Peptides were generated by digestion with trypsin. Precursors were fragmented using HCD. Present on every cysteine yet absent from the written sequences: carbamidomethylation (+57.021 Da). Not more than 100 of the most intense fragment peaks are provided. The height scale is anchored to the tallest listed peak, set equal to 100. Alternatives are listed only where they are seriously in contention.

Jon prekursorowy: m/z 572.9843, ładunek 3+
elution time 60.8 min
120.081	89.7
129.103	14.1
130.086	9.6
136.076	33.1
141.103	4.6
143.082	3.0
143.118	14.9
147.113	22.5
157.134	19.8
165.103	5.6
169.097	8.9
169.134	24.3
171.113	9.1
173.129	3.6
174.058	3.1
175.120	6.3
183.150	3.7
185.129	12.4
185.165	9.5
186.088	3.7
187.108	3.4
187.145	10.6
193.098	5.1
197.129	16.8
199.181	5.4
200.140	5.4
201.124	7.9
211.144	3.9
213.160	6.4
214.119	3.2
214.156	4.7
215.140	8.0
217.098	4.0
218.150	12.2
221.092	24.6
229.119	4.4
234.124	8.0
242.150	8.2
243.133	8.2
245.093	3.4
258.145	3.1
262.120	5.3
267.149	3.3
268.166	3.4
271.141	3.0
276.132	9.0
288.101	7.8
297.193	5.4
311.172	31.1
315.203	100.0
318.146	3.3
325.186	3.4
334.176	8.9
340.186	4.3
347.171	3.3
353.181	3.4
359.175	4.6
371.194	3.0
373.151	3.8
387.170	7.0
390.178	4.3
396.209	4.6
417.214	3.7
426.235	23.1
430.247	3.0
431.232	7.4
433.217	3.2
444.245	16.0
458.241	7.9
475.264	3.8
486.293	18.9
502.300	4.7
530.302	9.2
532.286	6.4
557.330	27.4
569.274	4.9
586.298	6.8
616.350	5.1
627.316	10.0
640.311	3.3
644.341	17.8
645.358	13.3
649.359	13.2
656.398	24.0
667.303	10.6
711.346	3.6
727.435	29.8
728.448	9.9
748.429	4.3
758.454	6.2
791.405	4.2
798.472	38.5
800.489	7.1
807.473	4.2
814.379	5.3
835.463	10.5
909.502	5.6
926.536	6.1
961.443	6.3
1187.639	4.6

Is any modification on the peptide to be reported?
No, there is none to report.

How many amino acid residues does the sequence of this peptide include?
Peptide length = 16 residues.

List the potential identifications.
* YGLPVNFQAAVIEPAK (confidence 99%)

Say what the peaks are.
120.081 [imm(F)]; 129.103 [y1-18]; 130.086 [y1-17]; 136.076 [imm(Y)]; 141.103 [internal PA-28]; 143.082 [internal AA]; 143.118 [internal GL-28]; 147.113 [y1]; 169.097 [internal PA]; 169.134 [internal PV-28]; 171.113 [internal GL]; 183.150 [internal LP-28]; 185.165 [internal VI-28]; 193.098 [a2]; 197.129 [internal PV]; 200.140 [y2-18]; 201.124 [y2-17]; 211.144 [internal LP]; 213.160 [internal VI]; 214.119 [internal VN]; 215.140 [internal IE-28]; 218.150 [y2]; 221.092 [b2]; 234.124 [internal NF-28]; 242.150 [internal AAV]; 243.133 [internal IE]; 262.120 [internal NF]; 268.166 [internal GLP]; 271.141 [internal QAA]; 276.132 [internal FQ]; 297.193 [y3-18]; 311.172 [internal PVN]; 315.203 [y3]; 334.176 [b3]; 340.186 [internal IEP]; 347.171 [internal FQA]; 390.178 [internal NFQ]; 426.235 [y4-18]; 431.232 [b4]; 444.245 [y4]; 458.241 [internal PVNF]; 502.300 [a5]; 530.302 [b5]; 557.330 [y5]; 586.298 [internal PVNFQ]; 616.350 [a6]; 627.316 [b6-17]; 644.341 [b6]; 656.398 [y6]; 727.435 [y7]; 791.405 [b7]; 798.472 [y8]; 909.502 [y9-17]; 926.536 [y9]; 1187.639 [y11]

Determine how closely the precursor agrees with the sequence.
Computed m/z 572.9822, giving +3.7 ppm error.

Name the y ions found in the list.
y1, y2, y3, y4, y5, y6, y7, y8, y9 and y11.

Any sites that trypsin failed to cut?
It has none.

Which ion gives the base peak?
m/z 315.203, ion y3, the last 3 residues (PAK), charge 1+.